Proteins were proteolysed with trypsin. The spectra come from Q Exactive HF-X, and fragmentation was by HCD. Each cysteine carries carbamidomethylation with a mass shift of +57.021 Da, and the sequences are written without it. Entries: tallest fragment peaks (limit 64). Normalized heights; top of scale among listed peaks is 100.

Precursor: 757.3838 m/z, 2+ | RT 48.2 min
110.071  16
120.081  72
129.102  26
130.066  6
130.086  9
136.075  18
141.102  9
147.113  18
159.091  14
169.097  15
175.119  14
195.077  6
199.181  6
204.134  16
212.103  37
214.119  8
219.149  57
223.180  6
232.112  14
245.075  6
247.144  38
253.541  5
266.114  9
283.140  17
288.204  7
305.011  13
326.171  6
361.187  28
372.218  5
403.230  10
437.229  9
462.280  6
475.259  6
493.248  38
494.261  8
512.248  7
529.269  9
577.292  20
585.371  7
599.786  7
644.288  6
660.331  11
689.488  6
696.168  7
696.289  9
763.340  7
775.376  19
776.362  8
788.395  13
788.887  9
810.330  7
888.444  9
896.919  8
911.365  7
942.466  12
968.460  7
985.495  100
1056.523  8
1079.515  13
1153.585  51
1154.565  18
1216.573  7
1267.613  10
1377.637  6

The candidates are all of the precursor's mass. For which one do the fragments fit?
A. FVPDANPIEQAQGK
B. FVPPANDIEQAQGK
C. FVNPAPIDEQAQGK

Answer: C

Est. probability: 0.99
Assignments:
147.113	y1
204.134	y2
403.230	y4
660.331	y6
888.444	y8
985.495	y9
493.248	y9 2+
1056.523	y10
1153.585	y11
577.292	y11 2+
247.144	b2
361.187	b3
129.102	y1-H2O
130.086	y1-NH3
968.460	y9-NH3
512.248	b5-NH3
219.149	a2
141.102	PA-CO internal
169.097	PA internal
212.103	NP internal
214.119	VN internal
245.075	DE internal
283.140	NPA internal
326.171	PID internal
494.261	PAPID internal
120.081	Imm-F